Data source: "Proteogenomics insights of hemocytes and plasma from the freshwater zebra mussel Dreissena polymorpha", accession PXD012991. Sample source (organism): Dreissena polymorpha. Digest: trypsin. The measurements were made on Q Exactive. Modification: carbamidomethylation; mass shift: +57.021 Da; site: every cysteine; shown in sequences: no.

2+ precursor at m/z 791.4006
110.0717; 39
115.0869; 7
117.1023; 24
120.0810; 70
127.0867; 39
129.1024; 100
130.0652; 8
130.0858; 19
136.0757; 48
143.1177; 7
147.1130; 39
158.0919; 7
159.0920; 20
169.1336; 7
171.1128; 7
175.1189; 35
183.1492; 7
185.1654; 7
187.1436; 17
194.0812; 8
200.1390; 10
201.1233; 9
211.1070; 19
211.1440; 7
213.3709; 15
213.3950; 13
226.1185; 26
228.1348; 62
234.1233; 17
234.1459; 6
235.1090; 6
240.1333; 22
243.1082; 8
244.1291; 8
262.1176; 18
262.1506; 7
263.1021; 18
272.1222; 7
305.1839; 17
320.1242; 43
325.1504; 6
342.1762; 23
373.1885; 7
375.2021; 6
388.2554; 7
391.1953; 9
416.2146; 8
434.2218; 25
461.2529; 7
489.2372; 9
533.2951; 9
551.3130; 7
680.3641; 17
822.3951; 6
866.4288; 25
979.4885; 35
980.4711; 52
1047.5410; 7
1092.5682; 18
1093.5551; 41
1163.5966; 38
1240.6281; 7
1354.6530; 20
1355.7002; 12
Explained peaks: y1 at 147.1130; y3 at 305.1839; y4 at 434.2218; y5 at 533.2951; y6 at 680.3641; y8 at 866.4288; y9 at 980.4711; y10 at 1093.5551; y11 at 1240.6281; y12 at 1354.6530; b2 at 228.1348; b3 at 342.1762; y1-H2O at 129.1024; y1-NH3 at 130.0858; y2-NH3 at 201.1233; y4-H2O at 416.2146; b2-NH3 at 211.1070; b3-NH3 at 325.1504; a2 at 200.1390; int. NFI at 375.2021; immonium F at 120.0810
Putative peptide: VQNFINGEFVESAK - 0.99
Molecular formula: C71H108N18O23
Calculated mass: 1580.7835 Da
Explained intensity: 47%
Backbone bonds with an ion: 10 of 13
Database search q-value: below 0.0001
Order not fixed by the main ion series: V1-Q2, G7-E8, S12-A13